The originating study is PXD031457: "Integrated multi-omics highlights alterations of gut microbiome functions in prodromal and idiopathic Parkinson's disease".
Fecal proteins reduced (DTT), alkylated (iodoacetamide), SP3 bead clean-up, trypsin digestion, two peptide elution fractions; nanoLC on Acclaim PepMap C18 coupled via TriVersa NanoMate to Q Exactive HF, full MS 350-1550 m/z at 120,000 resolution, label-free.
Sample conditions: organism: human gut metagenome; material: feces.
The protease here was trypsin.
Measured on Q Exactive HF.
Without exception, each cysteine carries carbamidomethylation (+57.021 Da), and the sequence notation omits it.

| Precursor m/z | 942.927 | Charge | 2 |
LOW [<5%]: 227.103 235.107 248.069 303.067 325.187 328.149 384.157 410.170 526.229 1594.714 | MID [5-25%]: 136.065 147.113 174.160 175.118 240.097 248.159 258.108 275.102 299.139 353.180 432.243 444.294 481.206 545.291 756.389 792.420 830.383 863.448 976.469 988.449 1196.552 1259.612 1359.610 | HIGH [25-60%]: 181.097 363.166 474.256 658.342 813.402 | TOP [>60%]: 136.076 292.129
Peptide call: YQAYYGYYGPNAPETK
Confidence: 99%
PTMs: none; Monoisotopic mass: 1883.8366 Da
Fragment assignments: {"y1 +K": 147.11, "y2 +T": 248.16, "y4 +PE": 474.26, "y5 +A": 545.29, "y7 +PN": 756.39, "y8 +G": 813.40, "y9 +Y": 976.47, "y11 +GY": 1196.55, "y12 +Y": 1359.61, "b2 +YQ": 292.13, "b3 +A": 363.17, "b4 +Y": 526.23, "b2-NH3": 275.10, "internal PE": 227.10, "internal AY": 235.11, "internal PET": 328.15, "internal YYG": 384.16, "internal YYGP": 481.21, "imm. Y": 136.08}